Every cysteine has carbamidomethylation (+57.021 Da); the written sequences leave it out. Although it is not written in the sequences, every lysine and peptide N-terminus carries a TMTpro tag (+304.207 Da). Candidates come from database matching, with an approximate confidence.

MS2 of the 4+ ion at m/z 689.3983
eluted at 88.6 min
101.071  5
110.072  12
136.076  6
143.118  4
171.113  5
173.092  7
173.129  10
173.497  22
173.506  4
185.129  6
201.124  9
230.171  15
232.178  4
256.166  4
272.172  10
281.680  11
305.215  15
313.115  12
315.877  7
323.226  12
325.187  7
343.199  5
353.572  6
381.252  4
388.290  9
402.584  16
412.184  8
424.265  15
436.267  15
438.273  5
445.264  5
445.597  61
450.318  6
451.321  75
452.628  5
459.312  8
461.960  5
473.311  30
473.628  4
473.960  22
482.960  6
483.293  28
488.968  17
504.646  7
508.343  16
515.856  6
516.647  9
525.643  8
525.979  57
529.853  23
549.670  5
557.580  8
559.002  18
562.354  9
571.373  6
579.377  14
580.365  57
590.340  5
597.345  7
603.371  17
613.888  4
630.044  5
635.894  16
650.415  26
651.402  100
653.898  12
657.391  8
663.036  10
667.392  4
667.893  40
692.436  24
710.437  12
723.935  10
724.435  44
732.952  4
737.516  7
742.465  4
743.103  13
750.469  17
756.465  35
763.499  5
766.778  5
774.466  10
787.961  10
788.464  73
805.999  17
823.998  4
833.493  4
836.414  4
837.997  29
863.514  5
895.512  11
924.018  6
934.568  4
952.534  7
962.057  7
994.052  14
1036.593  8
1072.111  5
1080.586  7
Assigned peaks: y1 +K = 451.32, y2 +E = 580.37, y3 +A = 651.40, y4 +V = 750.47, y8 = 1080.59, b1 +K = 737.52, b3(2+) +AH = 473.31, b3(3+) = 315.88, b4(2+) +L = 529.85, b4(3+) = 353.57, b5(2+) +M(+15.99) = 603.37, b5(3+) = 402.58, b6(2+) +E = 667.89, b6(3+) = 445.60, b7(2+) +I = 724.44, b8(2+) +Q = 788.46, b8(3+) = 525.98, b9(2+) +V = 838.00, b9(3+) = 559.00, b10(2+) +N(+0.98) = 895.51, b10(3+) = 597.35, b11(2+) +G = 924.02, b12(2+) +G = 952.53, y2-H2O = 562.35, y2-H2O(2+) = 281.68, b13-H2O(2+) = 994.05, internal VA-CO = 143.12, internal VA = 171.11, internal TV-CO = 173.13, internal TV = 201.12, imm Q = 101.07, imm H = 110.07, cleaved tag = 305.22
Putative peptide: KAHLM(+15.99)EIQVN(+0.98)GGTVAEK (prob. 99%)
Modifications: oxidation on M5 and deamidation on N10
Monoisotopic mass: 2753.5567 Da
Mass error: +2.7 ppm
Backbone bonds with an ion: 15 of 16
From protein: Large ribosomal subunit protein uL3 (Rpl3, P27659)
Residues: 177-193
Precursor neutral mass: 2753.564 Da

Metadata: In terms of species, the sample is from Mus musculus. Cleaved with trypsin. Precursors were fragmented using HCD; instrument: Orbitrap Fusion.